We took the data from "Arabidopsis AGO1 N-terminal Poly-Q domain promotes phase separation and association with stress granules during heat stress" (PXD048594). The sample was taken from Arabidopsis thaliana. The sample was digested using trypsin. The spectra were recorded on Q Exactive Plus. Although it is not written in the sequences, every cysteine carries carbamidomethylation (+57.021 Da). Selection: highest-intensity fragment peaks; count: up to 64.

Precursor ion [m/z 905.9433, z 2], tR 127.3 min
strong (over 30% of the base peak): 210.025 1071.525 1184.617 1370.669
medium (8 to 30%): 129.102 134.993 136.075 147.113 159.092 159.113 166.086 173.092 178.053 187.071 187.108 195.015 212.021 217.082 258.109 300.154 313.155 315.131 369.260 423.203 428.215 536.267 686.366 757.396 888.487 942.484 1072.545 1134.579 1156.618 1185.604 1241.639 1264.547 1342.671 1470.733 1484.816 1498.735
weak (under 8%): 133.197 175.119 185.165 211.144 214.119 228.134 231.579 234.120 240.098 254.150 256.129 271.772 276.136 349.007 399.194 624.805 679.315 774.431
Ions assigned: y1 +F 166.086; y2 +F 313.155; b3 +VIR 369.260; b6 +EGM 686.366; b7 +A 757.396; b9 +GQ 942.484; b10 +E 1071.525; b10^2 536.267; b11 +L 1184.617; b12 +G 1241.639; b13 +E 1370.669; b14 +Q 1498.735; y3-H2O 423.203; a2 185.165; a11 1156.618; a13 1342.671; a14 1470.733; int. ELG 300.154; int. GQE 315.131; int. GQEL 428.215
ID: VIREGMAGQELGEQFF (99%)
Mods: none; Theoretical neutral mass: 1809.8720 Da; Mass error: +0.0 ppm; Stretches of unproven order: V1-R3, E4-M6, G8-Q9